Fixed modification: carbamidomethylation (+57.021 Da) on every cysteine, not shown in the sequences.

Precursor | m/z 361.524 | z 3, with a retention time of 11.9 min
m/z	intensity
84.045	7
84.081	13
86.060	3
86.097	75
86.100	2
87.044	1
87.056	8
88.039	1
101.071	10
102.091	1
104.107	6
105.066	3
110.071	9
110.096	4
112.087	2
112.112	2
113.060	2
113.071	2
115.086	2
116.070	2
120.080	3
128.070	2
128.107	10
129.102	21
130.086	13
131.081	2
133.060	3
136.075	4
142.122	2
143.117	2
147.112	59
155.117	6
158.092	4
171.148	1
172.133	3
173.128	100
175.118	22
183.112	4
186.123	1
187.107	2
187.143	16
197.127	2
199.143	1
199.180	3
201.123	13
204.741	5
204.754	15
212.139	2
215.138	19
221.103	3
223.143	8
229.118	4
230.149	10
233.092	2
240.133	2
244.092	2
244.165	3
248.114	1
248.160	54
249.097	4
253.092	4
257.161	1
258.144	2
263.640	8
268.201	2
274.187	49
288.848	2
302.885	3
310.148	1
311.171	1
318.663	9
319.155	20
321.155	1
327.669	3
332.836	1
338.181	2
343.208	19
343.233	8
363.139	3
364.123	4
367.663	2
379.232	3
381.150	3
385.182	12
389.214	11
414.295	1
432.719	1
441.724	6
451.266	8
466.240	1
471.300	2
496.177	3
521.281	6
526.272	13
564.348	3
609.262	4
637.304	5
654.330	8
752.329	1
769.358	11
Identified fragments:
175.118	y1
274.187	y2
389.214	y3
526.272	y4
263.640	y4 2+
654.330	y5
327.669	y5 2+
769.358	y6
385.182	y6 2+
441.724	y7 2+
201.123	b2
158.092	y1-NH3
257.161	y2-NH3
637.304	y5-NH3
318.663	y5-H2O 2+
319.155	y5-NH3 2+
752.329	y6-NH3
432.719	y7-H2O 2+
183.112	b2-H2O
173.128	a2
229.118	internal-LD
244.092	internal-DQ
253.092	internal-HD
381.150	internal-DQH
496.177	internal-DQHD
84.045	Imm-Q-NH3
86.097	Imm-L/I
88.039	Imm-D
101.071	Imm-Q
110.071	Imm-H
112.087	Imm-R-NH3
Matches:
1) SILDQHDVR (99%)
Modifications: none | Molecular formula: C45H75N15O16 | Calculated monoisotopic mass: 1081.5516 Da | Explained intensity: 50% | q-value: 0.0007 | Protein: Prostamide/prostaglandin F synthase (Prxl2b, Q9DB60) | Location: 59-67 | Protein's organism: Mus musculus | Observed mass: 1081.550 Da | Residues the ladder does not order: S1-I2

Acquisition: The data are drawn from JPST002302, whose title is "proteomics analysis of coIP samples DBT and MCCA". The material is from Mus musculus. Sample conditions: treatment: anti-MCCA antibody pull-down. Protease: trypsin. Spectra were recorded on Q Exactive using HCD fragmentation.